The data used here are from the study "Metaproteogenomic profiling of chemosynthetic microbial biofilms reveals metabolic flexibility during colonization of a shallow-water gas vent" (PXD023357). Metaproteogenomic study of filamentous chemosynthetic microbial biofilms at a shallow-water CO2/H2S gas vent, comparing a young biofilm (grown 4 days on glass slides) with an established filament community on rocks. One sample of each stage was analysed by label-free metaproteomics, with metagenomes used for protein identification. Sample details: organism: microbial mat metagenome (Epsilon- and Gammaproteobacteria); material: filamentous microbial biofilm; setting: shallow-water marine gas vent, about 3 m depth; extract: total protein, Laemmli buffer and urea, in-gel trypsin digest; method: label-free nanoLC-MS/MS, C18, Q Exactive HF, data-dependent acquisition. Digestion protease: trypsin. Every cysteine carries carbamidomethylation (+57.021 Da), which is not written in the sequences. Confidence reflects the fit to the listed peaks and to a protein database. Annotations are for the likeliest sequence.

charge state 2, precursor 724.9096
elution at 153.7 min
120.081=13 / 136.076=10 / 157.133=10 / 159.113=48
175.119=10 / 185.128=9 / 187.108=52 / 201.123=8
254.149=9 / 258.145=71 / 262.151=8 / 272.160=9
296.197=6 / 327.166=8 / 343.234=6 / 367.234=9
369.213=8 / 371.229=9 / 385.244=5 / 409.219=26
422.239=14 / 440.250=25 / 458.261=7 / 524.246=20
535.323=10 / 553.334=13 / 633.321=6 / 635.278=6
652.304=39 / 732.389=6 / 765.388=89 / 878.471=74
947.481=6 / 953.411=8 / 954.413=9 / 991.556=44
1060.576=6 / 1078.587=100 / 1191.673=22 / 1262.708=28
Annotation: 175.119 -> y_1 +R | 262.151 -> y_2 +S | 409.219 -> y_3 +F | 524.246 -> y_4 +D | 652.304 -> y_5 +Q | 765.388 -> y_6 +L | 878.471 -> y_7 +I | 991.556 -> y_8 +L | 1078.587 -> y_9 +S | 1191.673 -> y_10 +L | 1262.708 -> y_11 +A | 187.108 -> b_2 +SV | 258.145 -> b_3 +A | 371.229 -> b_4 +L | 458.261 -> b_5 +S | 635.278 -> y_5-NH3 | 1060.576 -> y_9-H2O | 440.250 -> b_5-H2O | 553.334 -> b_6-H2O | 159.113 -> a_2 | 343.234 -> a_4 | 157.133 -> int AL-CO | 185.128 -> int AL | 201.123 -> int LS | 254.149 -> int ALS-H2O | 272.160 -> int ALS | 385.244 -> int ALSL | 120.081 -> imm F
Likeliest peptide: SVALSLILQDFSR (firm, 99%)
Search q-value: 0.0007; Observed mass: 1447.805 Da